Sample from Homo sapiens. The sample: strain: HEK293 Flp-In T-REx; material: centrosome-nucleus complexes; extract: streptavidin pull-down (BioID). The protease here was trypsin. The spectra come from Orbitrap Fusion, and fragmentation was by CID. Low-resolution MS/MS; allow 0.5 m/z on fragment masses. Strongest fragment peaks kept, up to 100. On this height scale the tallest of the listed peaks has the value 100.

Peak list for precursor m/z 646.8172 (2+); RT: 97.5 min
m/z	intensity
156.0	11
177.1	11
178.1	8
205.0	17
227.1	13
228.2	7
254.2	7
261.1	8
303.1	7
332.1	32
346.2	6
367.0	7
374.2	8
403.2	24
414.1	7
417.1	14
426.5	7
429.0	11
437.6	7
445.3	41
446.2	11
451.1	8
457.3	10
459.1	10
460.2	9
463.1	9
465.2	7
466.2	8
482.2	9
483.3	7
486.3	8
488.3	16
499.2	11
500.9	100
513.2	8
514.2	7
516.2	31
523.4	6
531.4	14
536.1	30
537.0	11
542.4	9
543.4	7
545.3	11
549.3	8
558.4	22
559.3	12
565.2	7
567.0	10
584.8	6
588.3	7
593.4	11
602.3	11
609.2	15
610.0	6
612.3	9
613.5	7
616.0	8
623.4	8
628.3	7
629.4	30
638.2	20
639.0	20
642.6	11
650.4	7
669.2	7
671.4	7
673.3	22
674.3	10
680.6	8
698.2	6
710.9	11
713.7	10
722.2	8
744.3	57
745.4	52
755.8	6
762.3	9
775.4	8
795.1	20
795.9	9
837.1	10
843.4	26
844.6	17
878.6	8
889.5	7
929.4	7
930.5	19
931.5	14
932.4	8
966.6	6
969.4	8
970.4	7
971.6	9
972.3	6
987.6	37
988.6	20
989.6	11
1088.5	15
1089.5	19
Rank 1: GFTGSVADLAFAH
Estimated confidence: secure, 99%
Alternative assignments: none
Molecular formula: C59H85N15O18
Calculated monoisotopic mass: 1291.6197 Da
Mass error: +0.1 ppm
Matched intensity: 29%
Cleavages seen: 11 of 12
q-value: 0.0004
Protein: Enhancer of mRNA-decapping protein 4 (EDC4, Q6P2E9)
Observed mass: 1291.620 Da
Peptide ends: one end was not made by the enzyme
Matched peaks: y1+ 156.0, a2+ 177.1, b2+ 205.0, y2+ 227.1, b4-NH3+ 346.2, y3+ 374.2, y4+ 445.3, y4+ 13C 446.2, b6+ 549.3, y5+ 558.4, b7-H2O+ 602.3, y6+ 673.3, y6+ 13C 674.3, y7+ 744.3, y8+ 843.4, y8+ 13C 844.6, y9+ 930.5, y9+ 13C 931.5, y10+ 987.6, y10+ 13C 988.6, y11+ 1088.5